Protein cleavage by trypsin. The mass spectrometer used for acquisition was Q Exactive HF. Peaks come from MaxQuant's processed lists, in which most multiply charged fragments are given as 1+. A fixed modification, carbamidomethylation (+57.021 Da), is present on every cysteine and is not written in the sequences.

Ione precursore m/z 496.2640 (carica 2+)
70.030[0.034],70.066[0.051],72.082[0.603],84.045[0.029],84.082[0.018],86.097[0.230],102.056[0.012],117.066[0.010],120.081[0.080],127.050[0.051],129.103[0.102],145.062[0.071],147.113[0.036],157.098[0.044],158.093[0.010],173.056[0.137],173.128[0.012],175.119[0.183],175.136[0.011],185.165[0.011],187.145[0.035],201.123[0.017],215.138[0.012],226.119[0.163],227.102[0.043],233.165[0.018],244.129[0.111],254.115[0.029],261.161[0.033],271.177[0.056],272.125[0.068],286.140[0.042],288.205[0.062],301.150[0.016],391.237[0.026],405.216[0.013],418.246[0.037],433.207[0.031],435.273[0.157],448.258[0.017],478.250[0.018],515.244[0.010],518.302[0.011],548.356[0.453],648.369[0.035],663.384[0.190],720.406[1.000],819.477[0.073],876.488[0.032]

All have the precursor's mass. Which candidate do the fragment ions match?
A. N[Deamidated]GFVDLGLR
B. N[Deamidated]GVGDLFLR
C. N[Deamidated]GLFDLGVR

Answer: B (N[Deamidated]GVGDLFLR). Compare the matched b and y ions: 5 for A, 10 for B and 6 for C.

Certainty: near certain, 99%
Fragment ions:
| m/z | ion |
|---|---|
| 72.08 | immonium V |
| 86.10 | immonium L/I |
| 120.08 | immonium F |
| 129.10 | GV-CO internal |
| 145.06 | a2 |
| 157.10 | GV internal |
| 158.09 | y1-NH3 |
| 173.06 | b2 |
| 175.12 | y1 |
| 233.17 | LF-CO internal |
| 244.13 | a3 |
| 254.12 | b3-H2O |
| 261.16 | LF internal |
| 271.18 | y2-NH3 |
| 272.13 | b3 |
| 286.14 | GDL internal |
| 288.21 | y2 |
| 418.25 | y3-NH3 |
| 433.21 | GDLF internal |
| 435.27 | y3 |
| 548.36 | y4 |
| 663.38 | y5 |
| 720.41 | y6 |
| 819.48 | y7 |
| 876.49 | y8 |